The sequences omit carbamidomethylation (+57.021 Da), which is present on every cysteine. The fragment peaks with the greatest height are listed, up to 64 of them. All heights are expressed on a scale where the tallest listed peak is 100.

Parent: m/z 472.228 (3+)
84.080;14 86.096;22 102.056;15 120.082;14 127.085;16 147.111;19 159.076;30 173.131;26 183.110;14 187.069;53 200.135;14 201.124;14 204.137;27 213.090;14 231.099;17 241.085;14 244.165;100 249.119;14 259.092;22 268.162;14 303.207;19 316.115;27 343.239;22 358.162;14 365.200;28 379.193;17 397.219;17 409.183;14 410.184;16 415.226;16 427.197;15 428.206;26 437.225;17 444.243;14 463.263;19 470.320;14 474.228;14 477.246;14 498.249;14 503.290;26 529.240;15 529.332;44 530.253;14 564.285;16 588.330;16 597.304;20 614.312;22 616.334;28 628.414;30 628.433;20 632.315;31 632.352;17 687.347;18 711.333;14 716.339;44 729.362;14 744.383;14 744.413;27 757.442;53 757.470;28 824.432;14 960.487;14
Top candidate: EEPVSSGPEEAVGK
Confidence: 99%
Formula: C59H95N15O25 | Calculated monoisotopic mass: 1413.6624 Da | Bonds covered: 8 of 13 | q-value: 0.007 | Protein: Nucleolar protein 56 (NOP56, O00567) | Location: 565-578 | Measured neutral mass: 1413.662 Da
Labelled peaks: 102.056 (a1), 147.111 (y1), 204.137 (y2), 231.099 (a2), 241.085 (b2-H2O), 259.092 (b2), 303.207 (y3), 365.200 (y7^2), 437.225 (y9^2), 503.290 (y5), 614.312 (y6-H2O), 960.487 (y10)

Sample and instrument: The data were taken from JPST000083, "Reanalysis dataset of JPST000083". Sampled organism(s): Homo sapiens. Deep proteome profiling of a human induced pluripotent stem cell line by single-shot LC-MS/MS on a two-meter monolithic silica C18 capillary column without prefractionation. there are no experimental groups. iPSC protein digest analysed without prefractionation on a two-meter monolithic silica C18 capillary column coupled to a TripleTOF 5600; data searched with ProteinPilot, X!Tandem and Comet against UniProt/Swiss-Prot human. Sample details: strain: 414C2 induced pluripotent stem cell line; material: cells. The digest was prepared with trypsin. Which instrument? TripleTOF 5600.